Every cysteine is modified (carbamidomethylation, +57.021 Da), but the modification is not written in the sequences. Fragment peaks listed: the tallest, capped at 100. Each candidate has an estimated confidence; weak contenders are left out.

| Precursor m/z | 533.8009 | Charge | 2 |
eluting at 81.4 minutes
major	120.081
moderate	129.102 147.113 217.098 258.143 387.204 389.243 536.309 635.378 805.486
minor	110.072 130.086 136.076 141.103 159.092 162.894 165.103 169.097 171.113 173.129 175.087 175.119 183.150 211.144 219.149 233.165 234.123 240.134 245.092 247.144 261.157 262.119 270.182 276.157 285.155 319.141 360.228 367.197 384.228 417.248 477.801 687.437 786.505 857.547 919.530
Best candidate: FNGLVFLEK - 99%
PTMs: none | Molecular formula: C52H79N11O13 | Precursor error: +1.3 ppm | Explained intensity: 71% | Bonds covered: 8 of 8 | Observed mass: 1065.587 Da | Order not fixed by the main ion series: none
Assignments: F immonium (120.08); y1-H2O (129.10); y1-NH3 (130.09); y1 (147.11); internal-GL (171.11); internal-VF-CO (219.15); a2 (234.12); b2-NH3 (245.09); internal-VF (247.14); y2-H2O (258.14); b2 (262.12); internal-GLV (270.18); y2 (276.16); internal-NGL (285.16); b3 (319.14); internal-LVF (360.23); internal-NGLV (384.23); y3 (389.24); internal-GLVF (417.25); y4 (536.31); y5 (635.38); y7 (805.49); y8 (919.53)

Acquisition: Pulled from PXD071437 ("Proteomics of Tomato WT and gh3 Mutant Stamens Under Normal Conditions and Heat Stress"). Taxonomy: Solanum lycopersicum. Conditions of this sample: strain: Micro-Tom; material: stamens from 10 mm floral buds. Digestion: trypsin. Recorded on Q Exactive.